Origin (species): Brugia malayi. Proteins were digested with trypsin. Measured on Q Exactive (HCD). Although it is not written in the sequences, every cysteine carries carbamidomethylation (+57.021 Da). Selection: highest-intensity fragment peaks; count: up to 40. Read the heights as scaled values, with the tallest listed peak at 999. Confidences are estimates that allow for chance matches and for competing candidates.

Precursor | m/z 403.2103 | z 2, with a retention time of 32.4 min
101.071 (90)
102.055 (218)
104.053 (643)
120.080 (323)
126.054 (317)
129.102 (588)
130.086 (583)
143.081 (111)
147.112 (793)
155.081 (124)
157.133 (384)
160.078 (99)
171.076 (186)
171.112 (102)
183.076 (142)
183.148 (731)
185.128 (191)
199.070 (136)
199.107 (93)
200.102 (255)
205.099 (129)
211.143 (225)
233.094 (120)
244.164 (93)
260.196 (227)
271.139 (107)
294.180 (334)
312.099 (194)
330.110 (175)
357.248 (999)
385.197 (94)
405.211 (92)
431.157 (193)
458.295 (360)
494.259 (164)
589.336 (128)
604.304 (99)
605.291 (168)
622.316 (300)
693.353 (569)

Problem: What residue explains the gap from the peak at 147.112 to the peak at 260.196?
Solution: Measured gap 113.084 versus residue mass 113.084: a match to leucine or isoleucine (L/I).

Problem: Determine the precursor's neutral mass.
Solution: Neutral mass = 2 × (m/z − 1.00728) = 804.406 Da.

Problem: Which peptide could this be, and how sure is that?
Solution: ESMTPIK
Estimated probability: 99%
Close rivals: -

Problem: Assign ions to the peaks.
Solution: a1 102.055, immonium M 104.053, y1-H2O 129.102, y1-NH3 130.086, y1 147.112, int(TP-CO) 171.112, int(PI-CO) 183.148, b2-H2O 199.070, int(TP) 199.107, int(MT-CO) 205.099, int(PI) 211.143, int(MT) 233.094, y2 260.196, b3-H2O 330.110, y3 357.248, b4-H2O 431.157, y4 458.295, y5 589.336

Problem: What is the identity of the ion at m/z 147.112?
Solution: Peak m/z 147.112 -> y1: the last residue (K), charge 1+.

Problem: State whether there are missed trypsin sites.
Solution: None present.

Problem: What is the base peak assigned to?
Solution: For m/z 357.248, the assignment is y3: the last 3 residues (PIK), charge 1+.

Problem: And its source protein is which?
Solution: inorganic diphosphatase (bma-pyp-1, A0A0H5S079), residues 121 to 127.